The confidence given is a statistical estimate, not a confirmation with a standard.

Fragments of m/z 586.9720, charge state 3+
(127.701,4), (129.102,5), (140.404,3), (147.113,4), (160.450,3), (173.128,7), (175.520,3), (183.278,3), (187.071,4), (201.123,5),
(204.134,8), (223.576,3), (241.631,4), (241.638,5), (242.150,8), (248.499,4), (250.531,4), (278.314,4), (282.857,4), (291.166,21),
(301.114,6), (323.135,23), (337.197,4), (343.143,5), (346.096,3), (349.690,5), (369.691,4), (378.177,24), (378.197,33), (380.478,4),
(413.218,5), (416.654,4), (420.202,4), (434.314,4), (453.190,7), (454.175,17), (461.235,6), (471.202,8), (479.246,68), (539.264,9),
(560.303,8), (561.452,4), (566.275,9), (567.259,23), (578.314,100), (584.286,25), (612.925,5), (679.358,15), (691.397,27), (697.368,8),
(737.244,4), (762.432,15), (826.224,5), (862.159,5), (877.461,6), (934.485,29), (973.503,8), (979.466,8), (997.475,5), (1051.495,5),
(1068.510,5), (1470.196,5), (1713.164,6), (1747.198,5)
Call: QPNMILQGDAIVTSSGK, probability 0.99
PTMs: none
Chemical formula: C74H127N21O26S
Cleavages seen: 13 of 16
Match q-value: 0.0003
Protein: Lectin (LE1, P05046)
Precursor neutral mass: 1757.894 Da
Fragment matches: y6+ = 578.31; y5+ = 479.25; y4+ = 378.20; y10+ = 934.49; y7+ = 691.40; b5+ = 584.29; b5-NH3+ = 567.26; b3-NH3+ = 323.14; y3+ = 291.17; b4-NH3+ = 454.18; b6-H2O+ = 679.36; y8+ = 762.43; b5-H2O+ = 566.28; b6+ = 697.37; b4+ = 471.20; y6-H2O+ = 560.30; internal-LQ = 242.15; y2+ = 204.13; b9-H2O+ = 979.47; internal-VT-CO = 173.13; b4-H2O+ = 453.19; y5-H2O+ = 461.24; internal-QGD = 301.11; y9+ = 877.46; b10+ = 1068.51; internal-PNM = 343.14; y1-H2O+ = 129.10; internal-VT = 201.12; b9+ = 997.48; b10-NH3+ = 1051.50; internal-DA = 187.07; y1+ = 147.11; y7-H2O++ = 337.20

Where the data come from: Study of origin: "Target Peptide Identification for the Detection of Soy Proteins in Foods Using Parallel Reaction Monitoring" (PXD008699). This sample is of Glycine max origin. Recorded for this sample: material: seed (soy ingredient); extract: Tris-HCl urea DTT PVPP buffer, tryptic digest. Cleavage enzyme: trypsin. Instrument and fragmentation method: Q Exactive, HCD.